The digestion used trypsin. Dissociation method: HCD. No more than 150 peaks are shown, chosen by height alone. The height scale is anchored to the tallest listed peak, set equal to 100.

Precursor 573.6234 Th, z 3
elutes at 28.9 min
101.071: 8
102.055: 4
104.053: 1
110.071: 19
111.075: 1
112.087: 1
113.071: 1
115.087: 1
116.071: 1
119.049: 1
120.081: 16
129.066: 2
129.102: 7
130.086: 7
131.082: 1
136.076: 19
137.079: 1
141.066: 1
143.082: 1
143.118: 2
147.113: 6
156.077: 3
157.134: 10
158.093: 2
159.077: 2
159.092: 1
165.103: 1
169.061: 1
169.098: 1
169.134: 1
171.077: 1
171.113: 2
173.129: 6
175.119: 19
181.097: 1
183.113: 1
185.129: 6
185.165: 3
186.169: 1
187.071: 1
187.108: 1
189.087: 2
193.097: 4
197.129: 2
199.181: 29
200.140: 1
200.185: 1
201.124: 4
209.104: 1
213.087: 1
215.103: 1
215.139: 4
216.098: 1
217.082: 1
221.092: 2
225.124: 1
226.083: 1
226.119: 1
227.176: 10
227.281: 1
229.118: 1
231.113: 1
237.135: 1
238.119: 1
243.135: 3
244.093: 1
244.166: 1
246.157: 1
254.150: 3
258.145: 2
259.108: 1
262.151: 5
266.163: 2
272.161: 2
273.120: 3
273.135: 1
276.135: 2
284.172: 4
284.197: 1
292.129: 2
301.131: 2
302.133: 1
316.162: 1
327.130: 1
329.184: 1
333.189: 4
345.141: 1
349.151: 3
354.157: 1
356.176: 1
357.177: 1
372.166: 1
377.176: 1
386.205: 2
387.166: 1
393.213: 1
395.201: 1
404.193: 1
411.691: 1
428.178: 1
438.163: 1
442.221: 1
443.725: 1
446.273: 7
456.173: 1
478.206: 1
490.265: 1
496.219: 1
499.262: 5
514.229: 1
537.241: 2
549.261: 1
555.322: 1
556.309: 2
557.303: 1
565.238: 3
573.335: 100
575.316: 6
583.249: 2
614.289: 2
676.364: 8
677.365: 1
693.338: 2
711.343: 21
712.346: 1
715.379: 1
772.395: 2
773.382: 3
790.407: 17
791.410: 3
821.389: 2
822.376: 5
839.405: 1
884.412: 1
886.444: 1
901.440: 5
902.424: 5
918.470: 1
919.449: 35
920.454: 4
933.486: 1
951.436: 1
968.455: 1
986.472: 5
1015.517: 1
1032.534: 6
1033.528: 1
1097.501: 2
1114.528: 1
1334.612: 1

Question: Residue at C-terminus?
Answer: K (lysine).

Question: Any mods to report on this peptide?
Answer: Nope.

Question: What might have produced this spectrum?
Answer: LASLGYQFQPDSQHK
How sure: 0.99
Alternative assignments: n/a

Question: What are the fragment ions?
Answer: 101.071 -> immonium Q; 110.071 -> immonium H; 111.075 -> immonium H isotope; 120.081 -> immonium F; 129.102 -> y1-H2O; 130.086 -> y1-NH3; 136.076 -> immonium Y; 137.079 -> immonium Y isotope; 147.113 -> y1; 157.134 -> a2; 185.129 -> b2; 244.166 -> a3; 254.150 -> b3-H2O; 258.145 -> int(SLG); 266.163 -> y2-H2O; 272.161 -> b3; 284.172 -> y2; 329.184 -> int(ASLG); 349.151 -> int(GYQ); 356.176 -> y6(2+); 395.201 -> y3-NH3; 404.193 -> int(QFQ); 411.691 -> y7-NH3(2+); 428.178 -> int(QPDS); 496.219 -> int(GYQF); 499.262 -> y4; 549.261 -> y9-NH3(2+); 565.238 -> int(PDSQH); 614.289 -> y5; 693.338 -> y6-H2O; 711.343 -> y6; 712.346 -> y6 isotope; 715.379 -> b7-H2O; 821.389 -> y7-H2O; 822.376 -> y7-NH3; 839.405 -> y7; 968.455 -> y8-H2O; 986.472 -> y8; 1097.501 -> y9-NH3; 1114.528 -> y9; 1334.612 -> y11

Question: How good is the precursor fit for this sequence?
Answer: Theoretical m/z = 573.6214, thus error = +3.5 ppm.

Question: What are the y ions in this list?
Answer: y1, y2, y4, y5, y6, y7, y8, y9 and y11.

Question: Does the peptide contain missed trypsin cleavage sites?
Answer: No.